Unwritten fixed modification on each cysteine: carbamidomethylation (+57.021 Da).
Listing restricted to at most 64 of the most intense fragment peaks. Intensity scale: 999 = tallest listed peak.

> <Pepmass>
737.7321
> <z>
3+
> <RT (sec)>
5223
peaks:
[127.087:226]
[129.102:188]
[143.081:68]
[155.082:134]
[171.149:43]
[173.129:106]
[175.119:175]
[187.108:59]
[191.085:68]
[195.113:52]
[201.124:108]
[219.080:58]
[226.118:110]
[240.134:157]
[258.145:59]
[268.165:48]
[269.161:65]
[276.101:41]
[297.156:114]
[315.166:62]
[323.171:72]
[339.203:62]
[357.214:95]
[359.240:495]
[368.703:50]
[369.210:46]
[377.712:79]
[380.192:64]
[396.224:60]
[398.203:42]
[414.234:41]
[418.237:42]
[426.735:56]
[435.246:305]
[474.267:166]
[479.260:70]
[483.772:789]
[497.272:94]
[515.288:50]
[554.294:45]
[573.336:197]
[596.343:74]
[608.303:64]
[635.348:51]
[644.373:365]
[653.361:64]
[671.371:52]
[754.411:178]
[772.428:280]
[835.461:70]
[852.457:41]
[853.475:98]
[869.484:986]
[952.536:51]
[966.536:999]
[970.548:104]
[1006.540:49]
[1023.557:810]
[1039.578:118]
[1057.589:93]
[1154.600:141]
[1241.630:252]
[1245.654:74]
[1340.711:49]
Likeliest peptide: EKVGGTVTVVSMGPPQAVDALR, 0.99
Elemental formula: C95H163N27O31S; Calculated monoisotopic mass: 2210.1729 Da; Cleavages seen: 16 of 21; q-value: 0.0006; Observed mass: 2210.174 Da; Order not shown by the fragments: E1-K2, G5-V7, P15-Q16, A20-L21
Annotation:
- GP-CO internal, 127.09
- GP internal, 155.08
- TV-CO internal, 173.13
- y1, 175.12
- VS internal, 187.11
- SM-CO internal, 191.09
- PP internal, 195.11
- TV internal, 201.12
- SM internal, 219.08
- PQ internal, 226.12
- b2-H2O, 240.13
- b2, 258.15
- SMG internal, 276.10
- PQA internal, 297.16
- VGGT internal, 315.17
- PPQ internal, 323.17
- b3-H2O, 339.20
- b3, 357.21
- y3, 359.24
- b8-H2O++, 377.71
- GPPQ internal, 380.19
- b4-H2O, 396.22
- b4, 414.23
- y8-NH3++, 426.74
- y8++, 435.25
- y4, 474.27
- y9++, 483.77
- b6-H2O, 554.29
- y5, 573.34
- PPQAVD internal, 608.30
- y6, 644.37
- b7-H2O, 653.36
- b7, 671.37
- b8-H2O, 754.41
- b8, 772.43
- y8-NH3, 852.46
- b9-H2O, 853.48
- y8, 869.48
- y9, 966.54
- b10, 970.55
- y10-NH3, 1006.54
- y10, 1023.56
- b11-H2O, 1039.58
- b11, 1057.59
- y11, 1154.60
- y12, 1241.63
- b13, 1245.65
- y13, 1340.71

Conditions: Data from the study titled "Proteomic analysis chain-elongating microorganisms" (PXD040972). Enzymatic digestion was performed using trypsin. The instrument was Q Exactive, and the fragmentation method was HCD.